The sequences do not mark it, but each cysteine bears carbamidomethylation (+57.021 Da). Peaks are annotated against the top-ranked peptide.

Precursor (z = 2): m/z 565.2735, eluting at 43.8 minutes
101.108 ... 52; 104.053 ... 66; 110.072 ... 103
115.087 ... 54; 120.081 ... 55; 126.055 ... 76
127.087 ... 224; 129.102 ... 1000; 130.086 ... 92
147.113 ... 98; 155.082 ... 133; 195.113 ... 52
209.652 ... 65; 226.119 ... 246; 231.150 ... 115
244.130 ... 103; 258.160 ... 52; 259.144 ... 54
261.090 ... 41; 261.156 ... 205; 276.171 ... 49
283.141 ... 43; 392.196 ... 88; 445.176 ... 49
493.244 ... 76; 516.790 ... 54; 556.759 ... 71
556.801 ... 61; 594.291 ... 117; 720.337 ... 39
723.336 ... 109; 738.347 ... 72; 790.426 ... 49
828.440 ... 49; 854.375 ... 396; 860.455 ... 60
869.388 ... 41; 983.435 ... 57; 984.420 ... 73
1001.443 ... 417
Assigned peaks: y1 = 147.11 | y2 = 261.16 | y3 = 392.20 | y4 = 493.24 | y5 = 594.29 | y6 = 723.34 | y7 = 854.38 | y8 = 1001.44 | b2 = 276.17 | b6 = 738.35 | b7 = 869.39 | b8 = 983.44 | y1-H2O = 129.10 | y1-NH3 = 130.09 | y2-NH3 = 244.13 | y8-NH3 = 984.42 | b2-H2O = 258.16 | b2-NH3 = 259.14 | b6-H2O = 720.34 | a1 = 101.11 | precursor-NH3++ = 556.76 | int ME = 261.09 | imm(M) = 104.05 | imm(F) = 120.08
Assignment: KFMETTMNK
Certainty: high, 99%
Share of listed intensity explained: 70%
Bond coverage: 8 of 8
Neutral mass: 1128.532 Da
Residues whose order the peaks leave open: none

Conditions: The sample was prepared from Homo sapiens. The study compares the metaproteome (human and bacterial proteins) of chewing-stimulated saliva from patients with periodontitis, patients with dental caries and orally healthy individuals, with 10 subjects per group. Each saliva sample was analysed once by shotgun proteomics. Recorded for this sample: material: stimulated saliva; extract: LysC and trypsin digest; method: nano-LC C18 reversed phase, Q Exactive HF, top12 DDA HCD. Proteolysis was carried out with trypsin. Acquired with HCD fragmentation.